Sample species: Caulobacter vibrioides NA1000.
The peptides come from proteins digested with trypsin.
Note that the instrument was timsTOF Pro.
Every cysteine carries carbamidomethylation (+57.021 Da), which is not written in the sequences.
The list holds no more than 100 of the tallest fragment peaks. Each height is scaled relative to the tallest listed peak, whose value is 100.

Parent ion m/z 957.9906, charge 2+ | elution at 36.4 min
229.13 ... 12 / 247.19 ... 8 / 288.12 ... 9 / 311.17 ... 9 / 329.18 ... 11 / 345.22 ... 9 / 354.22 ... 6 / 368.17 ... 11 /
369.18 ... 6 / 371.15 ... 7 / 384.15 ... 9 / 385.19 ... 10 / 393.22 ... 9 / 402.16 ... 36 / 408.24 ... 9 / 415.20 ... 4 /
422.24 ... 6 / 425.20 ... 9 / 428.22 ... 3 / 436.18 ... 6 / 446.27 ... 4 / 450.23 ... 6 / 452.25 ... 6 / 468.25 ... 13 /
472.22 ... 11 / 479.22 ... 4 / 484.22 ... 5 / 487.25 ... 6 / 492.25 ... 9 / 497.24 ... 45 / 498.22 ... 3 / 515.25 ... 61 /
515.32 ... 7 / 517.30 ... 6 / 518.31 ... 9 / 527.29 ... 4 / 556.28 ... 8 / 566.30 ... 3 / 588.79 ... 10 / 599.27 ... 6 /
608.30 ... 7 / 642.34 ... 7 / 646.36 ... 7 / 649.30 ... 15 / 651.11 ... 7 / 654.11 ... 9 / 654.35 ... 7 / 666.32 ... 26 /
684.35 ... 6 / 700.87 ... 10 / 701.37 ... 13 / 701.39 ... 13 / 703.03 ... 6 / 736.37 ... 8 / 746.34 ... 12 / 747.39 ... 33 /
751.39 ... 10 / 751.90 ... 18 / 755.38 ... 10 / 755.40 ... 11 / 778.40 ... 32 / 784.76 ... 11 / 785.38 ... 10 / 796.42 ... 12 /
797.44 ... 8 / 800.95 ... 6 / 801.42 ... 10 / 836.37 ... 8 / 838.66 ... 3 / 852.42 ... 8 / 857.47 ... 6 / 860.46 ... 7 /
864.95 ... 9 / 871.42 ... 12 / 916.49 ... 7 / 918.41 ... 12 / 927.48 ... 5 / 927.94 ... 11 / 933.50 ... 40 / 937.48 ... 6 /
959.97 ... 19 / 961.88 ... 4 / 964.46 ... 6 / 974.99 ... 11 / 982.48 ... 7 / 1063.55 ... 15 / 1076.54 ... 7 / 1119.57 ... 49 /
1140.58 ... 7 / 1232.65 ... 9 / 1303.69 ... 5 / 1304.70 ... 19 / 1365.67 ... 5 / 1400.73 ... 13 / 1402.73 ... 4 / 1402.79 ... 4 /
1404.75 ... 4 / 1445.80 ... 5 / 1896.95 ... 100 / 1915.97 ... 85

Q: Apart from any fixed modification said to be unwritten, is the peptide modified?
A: No modification to report.

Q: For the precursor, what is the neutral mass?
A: In daltons, 1913.967, from (m/z − 1.00728) × 2.

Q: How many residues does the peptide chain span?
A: The peptide has 19 residues.

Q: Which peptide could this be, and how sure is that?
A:
- ADINTPALGESVTEATVAR 99%

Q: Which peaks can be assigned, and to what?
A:
b5: 515.25
y11: 1119.57
b5-H2O: 497.24
y9: 933.50
y7: 747.39
b8-H2O: 778.40
b7-NH3: 666.32
y15(2+) iso1: 751.90
internal PALGE: 468.25
y14: 1400.73
b8: 796.42
y2-NH3: 229.13
internal INT: 329.18
y15(2+): 751.39
y14(2+): 700.87
y17(2+): 864.95
y12: 1232.65
y3: 345.22
internal INT-H2O: 311.17
y6: 646.36
b10: 982.48
y12-NH3(2+): 608.30
b10-H2O: 964.46
a5: 487.25
y5: 517.30
y13: 1303.69
y4: 446.27
b5-NH3: 498.22

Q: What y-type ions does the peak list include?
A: y3, y4, y5, y6, y7, y9, y11, y12, y13, y14, y15 and y17.

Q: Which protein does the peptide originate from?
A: Dihydrolipoyllysine-residue succinyltransferase component of 2-oxoglutarate dehydrogenase complex (sucB, A0A0H3C529), residues 2 to 20.

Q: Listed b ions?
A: b5, b8 and b10.

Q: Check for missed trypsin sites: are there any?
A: It has none.